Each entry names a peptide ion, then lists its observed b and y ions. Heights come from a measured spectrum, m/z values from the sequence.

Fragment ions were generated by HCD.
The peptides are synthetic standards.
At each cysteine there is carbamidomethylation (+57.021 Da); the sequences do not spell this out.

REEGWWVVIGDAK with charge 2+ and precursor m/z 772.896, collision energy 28
```text
#1 218.150:100 y2
#2 1327.643:67 b11
#3 1042.510:65 b8
#4 390.198:56 y4
#5 503.282:54 y5
#6 943.442:50 b7
#7 1155.595:42 b9
#8 147.113:33 y1
#9 602.351:31 y6
#10 472.215:23 b4
#11 844.374:23 b6
#12 521.759:19 b8++
#13 1398.680:17 b12
#14 333.177:15 y3
#15 1212.616:12 b10
#16 415.194:10 b3
#17 658.294:10 b5
#18 701.419:10 y7
#19 578.301:8 b9++
#20 422.690:6 b6++
#21 887.499:6 y8
#22 1130.599:6 y10
```

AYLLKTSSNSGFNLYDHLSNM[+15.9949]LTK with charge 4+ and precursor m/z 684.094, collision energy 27
```text
#1 833.756:100 y22+++
#2 235.108:84 b2
#3 796.062:58 y21+++
#4 758.367:44 y20+++
#5 732.861:37 y12++
#6 834.906:37 y14++
#7 348.192:31 b3
#8 878.422:27 y15++
#9 1073.000:24 y19++
#10 675.840:23 y11++
#11 806.395:23 y13++
#12 619.298:18 y10++
#13 709.355:16 y6
#14 1074.525:16 y9
#15 864.483:13 b8
#16 822.439:11 y7
#17 1022.476:11 y18++
#18 480.253:10 y8++
#19 248.160:8 y2
#20 888.111:8 y23+++
#21 147.113:6 y1
#22 978.960:6 y17++
#23 461.276:5 b4
#24 537.766:5 y9++
#25 829.406:5 b22+++
#26 935.444:5 y16++
#27 959.498:5 y8
#28 978.525:5 b9
#29 1122.579:5 b11
#30 1137.047:5 y20++
#31 533.282:3 b10++
#32 585.951:3 y15+++
#33 622.323:3 y5
#34 1237.588:3 y10
#35 489.766:2 b9++
#36 635.327:2 b12++
#37 777.451:2 b7
#38 791.711:2 b21+++
```

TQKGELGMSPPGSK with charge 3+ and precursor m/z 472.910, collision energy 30
```text
#1 485.272:100 y5
#2 572.304:66 y6
#3 388.219:48 y4
#4 714.378:21 b7
#5 760.366:20 y8
#6 243.140:19 y5++
#7 703.344:14 y7
#8 230.114:11 b2
#9 544.273:11 b5
#10 286.656:9 y6++
#11 594.308:7 y12++
#12 291.166:6 y3
#13 845.419:6 b8
#14 234.145:4 y2
#15 415.230:4 b4
#16 657.357:4 b6
#17 147.113:3 y1
#18 357.693:3 b7++
#19 658.337:3 y13++
```

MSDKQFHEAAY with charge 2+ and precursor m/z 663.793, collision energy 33
```text
#1 502.219:100 b8++
#2 537.737:84 b9++
#3 182.081:56 y1
#4 253.118:39 y2
#5 437.697:39 b7++
#6 573.256:37 b10++
#7 590.257:35 y5
#8 737.325:29 y6
#9 874.388:27 b7
#10 219.080:18 b2
#11 598.273:15 y10++
#12 1003.430:12 b8
#13 1195.538:11 y10
#14 334.107:10 b3
#15 497.243:9 y8++
#16 1108.506:9 y9
#17 993.479:8 y8
#18 1074.467:7 b9
#19 865.384:6 y7
#20 554.757:5 y9++
#21 453.198:4 y4
#22 462.202:4 b4
#23 324.155:3 y3
```

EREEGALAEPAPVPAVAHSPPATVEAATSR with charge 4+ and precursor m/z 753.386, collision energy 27
```text
#1 929.495:100 y19++
#2 1013.539:90 y21++
#3 831.434:78 y17++
#4 985.458:72 b9
#5 856.416:32 b8
#6 785.379:31 b7
#7 676.029:26 y21+++
#8 672.295:19 b6
#9 1099.574:18 y11
#10 1153.548:15 b11
#11 428.712:14 b8++
#12 550.291:14 y11++
#13 619.999:14 y19+++
#14 493.233:11 b9++
#15 965.013:9 y20++
#16 541.759:8 b10++
#17 554.625:7 y17+++
#18 634.315:7 y6
#19 1186.606:7 y12
#20 393.193:6 b7++
#21 505.273:5 y5
#22 577.278:5 b11++
#23 747.389:4 y15++
#24 1078.061:4 y22++
#25 1323.665:4 y13
#26 697.855:3 y14++
#27 1002.521:3 y10
#28 363.199:2 y3
#29 434.236:2 y4
#30 544.236:2 b4
#31 662.336:2 y13++
#32 733.384:2 y7
#33 782.908:2 y16++
#34 834.432:2 y8
#35 880.968:2 y18++
#36 1324.669:2 b27++
#37 1394.702:2 y14
#38 1661.861:2 y17
#39 175.119:1 y1
#40 593.807:1 y12++
#41 625.804:1 b12++
#42 643.678:1 y20+++
#43 1349.670:1 b13
```

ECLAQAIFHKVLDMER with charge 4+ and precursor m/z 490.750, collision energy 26
```text
#1 679.866:100 y11++
#2 519.945:79 y13+++
#3 587.805:67 y9++
#4 557.640:53 y14+++
#5 644.348:34 y10++
#6 743.895:34 y12++
#7 514.271:31 y8++
#8 779.414:29 y13++
#9 663.313:20 y5
#10 762.381:20 y6
#11 496.266:18 y12+++
#12 453.580:15 y11+++
#13 550.229:14 y4
#14 890.476:14 y7
#15 435.202:12 y3
#16 673.297:12 b6
#17 290.081:8 b2
#18 392.206:8 y9+++
#19 445.742:7 y7++
#20 610.983:6 y15+++
#21 175.119:5 y1
#22 429.901:4 y10+++
#23 602.260:4 b5
#24 403.165:2 b3
#25 474.202:2 b4
#26 1027.535:2 y8
#27 304.162:1 y2
```

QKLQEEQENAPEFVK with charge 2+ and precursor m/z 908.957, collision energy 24
```text
#1 619.345:100 y5
#2 1560.754:58 y13
#3 370.245:49 b3
#4 1447.670:43 y12
#5 1319.611:42 y11
#6 1190.569:41 y10
#7 1061.526:33 y9
#8 1198.570:33 b10
#9 933.468:31 y8
#10 804.425:27 y7
#11 393.250:24 y3
#12 835.905:24 b14++
#13 690.382:22 y6
#14 246.181:20 y2
#15 844.928:20 y14++
#16 147.113:18 y1
#17 257.161:16 b2
#18 627.346:14 b5
#19 786.370:13 b13++
#20 498.303:12 b4
#21 780.881:12 y13++
#22 1013.490:12 b8
#23 712.836:10 b12++
#24 756.389:9 b6
#25 884.447:8 b7
#26 1571.734:8 b13
#27 724.339:7 y12++
#28 1127.533:6 b9
#29 1424.665:6 b12
#30 1670.802:5 b14
#31 522.292:4 y4
```

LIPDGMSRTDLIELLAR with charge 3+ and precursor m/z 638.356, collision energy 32
```text
#1 843.946:100 y15++
#2 737.906:40 y13++
#3 795.419:34 y14++
#4 227.175:11 b2
#5 601.367:10 y5
#6 175.119:6 y1
#7 472.324:6 y4
#8 643.875:4 y11++
#9 827.535:4 y7
#10 359.240:3 y3
#11 246.156:2 y2
#12 543.766:2 b10++
#13 709.395:2 y12++
#14 714.451:2 y6
#15 1086.525:1 b10
```

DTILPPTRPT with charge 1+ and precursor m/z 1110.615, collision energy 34
```text
#1 995.588:100 y9
#2 668.373:43 y6
#3 894.504:29 b8
#4 330.166:21 b3
#5 443.250:7 b4
#6 781.457:7 y7
#7 217.082:5 b2
#8 571.320:5 y5
#9 991.557:5 b9
#10 217.118:3 y2
#11 373.219:3 y3
#12 540.303:3 b5
```

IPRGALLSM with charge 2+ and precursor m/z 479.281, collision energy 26
```text
#1 721.472:100 b7
#2 237.090:81 y2
#3 150.058:40 y1
#4 608.388:40 b6
#5 808.504:40 b8
#6 844.471:11 y8
#7 404.756:7 b8++
#8 495.304:6 b5
#9 350.174:4 y3
#10 422.739:4 y8++
#11 304.698:3 b6++
#12 361.240:3 b7++
#13 747.418:2 y7
#14 367.245:1 b3
```

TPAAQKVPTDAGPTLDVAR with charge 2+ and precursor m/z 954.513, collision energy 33
```text
#1 1212.622:100 y12
#2 696.404:32 b7
#3 899.495:21 y9
#4 597.336:20 b6
#5 1311.690:19 y13
#6 469.241:14 b5
#7 345.224:10 y3
#8 341.182:9 b4
#9 1439.785:7 y14
#10 270.145:6 b3
#11 828.457:4 y8
#12 175.119:3 y1
#13 199.108:3 b2
#14 771.436:3 y7
#15 903.989:3 y18++
#16 1009.531:3 b10
#17 1014.521:3 y10
#18 606.815:2 y12++
#19 1115.569:1 y11
```

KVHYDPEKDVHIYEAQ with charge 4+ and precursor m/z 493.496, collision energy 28
```text
#1 585.290:100 b14+++
#2 608.969:83 b15+++
#3 643.320:33 b5
#4 674.836:32 b11++
#5 147.076:28 y1
#6 731.378:25 b12++
#7 542.275:19 b13+++
#8 487.921:16 b12+++
#9 556.772:14 b9++
#10 877.431:11 b14++
#11 450.226:8 b11+++
#12 435.211:7 b7++
#13 322.164:5 b5++
#14 812.910:5 b13++
#15 365.230:4 b3
#16 218.114:3 y2
#17 869.415:3 b7
#18 912.949:3 b15++
#19 228.171:2 b2
#20 664.828:1 y11++
```

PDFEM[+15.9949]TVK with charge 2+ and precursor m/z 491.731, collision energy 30
```text
#1 885.402:100 y7
#2 213.087:94 b2
#3 770.375:75 y6
#4 147.113:64 y1
#5 494.264:26 y4
#6 623.307:20 y5
#7 347.229:19 y3
#8 360.155:19 b3
#9 489.198:19 b4
#10 246.181:18 y2
#11 636.233:12 b5
#12 737.281:8 b6
#13 836.349:3 b7
#14 312.157:2 y5++
```